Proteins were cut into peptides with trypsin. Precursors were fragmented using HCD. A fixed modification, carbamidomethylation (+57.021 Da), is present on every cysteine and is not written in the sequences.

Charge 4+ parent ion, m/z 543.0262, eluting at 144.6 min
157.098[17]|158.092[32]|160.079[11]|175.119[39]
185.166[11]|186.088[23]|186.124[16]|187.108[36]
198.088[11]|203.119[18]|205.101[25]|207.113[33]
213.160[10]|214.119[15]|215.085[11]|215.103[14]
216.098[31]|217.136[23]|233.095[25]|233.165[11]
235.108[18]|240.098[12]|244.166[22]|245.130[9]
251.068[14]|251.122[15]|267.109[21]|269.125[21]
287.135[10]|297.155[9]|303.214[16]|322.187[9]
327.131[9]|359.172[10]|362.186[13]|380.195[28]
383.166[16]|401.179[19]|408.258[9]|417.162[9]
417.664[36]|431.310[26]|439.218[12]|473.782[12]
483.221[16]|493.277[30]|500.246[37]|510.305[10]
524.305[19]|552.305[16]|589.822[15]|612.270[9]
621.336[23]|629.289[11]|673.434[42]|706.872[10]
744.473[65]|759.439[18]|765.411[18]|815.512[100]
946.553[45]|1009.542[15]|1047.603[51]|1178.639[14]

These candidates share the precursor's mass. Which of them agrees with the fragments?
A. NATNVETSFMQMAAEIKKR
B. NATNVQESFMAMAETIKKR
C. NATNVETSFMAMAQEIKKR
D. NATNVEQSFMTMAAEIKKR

Candidate D: NATNVEQSFMTMAAEIKKR.

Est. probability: 0.99
Assigned peaks: 158.09 [a2] | 175.12 [y1] | 186.09 [b2] | 186.12 [internal NV-CO] | 198.09 [internal TN-H2O] | 205.10 [internal MT-CO] | 207.11 [internal SF-CO] | 214.12 [internal NV] | 215.09 [internal MT-H2O] | 216.10 [internal TN] | 233.10 [internal MT] | 235.11 [internal SF] | 269.13 [b3-H2O] | 287.14 [b3] | 303.21 [y2] | 383.17 [b4-H2O] | 401.18 [b4] | 408.26 [y7 2+] | 431.31 [y3] | 473.78 [y8 2+] | 483.22 [b5-NH3] | 500.25 [b5] | 524.31 [y9 2+] | 589.82 [y10 2+] | 629.29 [b6] | 673.43 [y5] | 706.87 [y12 2+] | 744.47 [y6] | 815.51 [y7] | 946.55 [y8] | 1047.60 [y9] | 1178.64 [y10]